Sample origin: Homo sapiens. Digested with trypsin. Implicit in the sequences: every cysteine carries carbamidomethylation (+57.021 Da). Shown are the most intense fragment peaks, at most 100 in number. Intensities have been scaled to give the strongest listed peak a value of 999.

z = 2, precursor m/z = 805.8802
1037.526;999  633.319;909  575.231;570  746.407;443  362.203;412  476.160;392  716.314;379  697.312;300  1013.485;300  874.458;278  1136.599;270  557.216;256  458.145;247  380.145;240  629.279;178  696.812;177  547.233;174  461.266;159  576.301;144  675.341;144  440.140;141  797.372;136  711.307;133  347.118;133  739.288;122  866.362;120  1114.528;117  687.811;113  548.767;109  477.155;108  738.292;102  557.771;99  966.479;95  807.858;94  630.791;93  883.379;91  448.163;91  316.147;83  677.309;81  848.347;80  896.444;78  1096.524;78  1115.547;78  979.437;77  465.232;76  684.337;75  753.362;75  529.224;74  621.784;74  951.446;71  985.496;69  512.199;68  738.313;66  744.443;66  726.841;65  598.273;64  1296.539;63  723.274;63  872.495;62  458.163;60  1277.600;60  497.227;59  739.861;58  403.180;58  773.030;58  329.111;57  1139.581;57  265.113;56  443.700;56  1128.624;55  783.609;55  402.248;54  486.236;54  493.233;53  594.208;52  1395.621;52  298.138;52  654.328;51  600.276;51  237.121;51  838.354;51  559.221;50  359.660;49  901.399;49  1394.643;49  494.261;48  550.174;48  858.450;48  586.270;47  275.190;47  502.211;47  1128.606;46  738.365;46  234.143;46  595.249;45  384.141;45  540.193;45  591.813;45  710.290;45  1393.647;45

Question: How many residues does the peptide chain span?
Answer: Length: 14 residues.

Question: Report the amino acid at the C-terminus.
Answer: Serine [S].

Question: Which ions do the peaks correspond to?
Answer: 497.227 = y4; 598.273 = y5; 1096.524 = y10; 629.279 = b5; 716.314 = b6; 1013.485 = b9; 1114.528 = b10; 557.771 = b10++; 1277.600 = b11; 696.812 = b12++; 753.362 = b13++; 316.147 = y3-H2O; 883.379 = b8-NH3; 548.767 = b10-H2O++; 630.791 = b11-NH3++; 687.811 = b12-H2O++; 985.496 = a9; 797.372 = prec-NH3++; 697.312 = b12++ iso1

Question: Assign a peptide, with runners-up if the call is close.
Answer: RM(ox)NPNSPSITYDIS
Conf.: high, 99%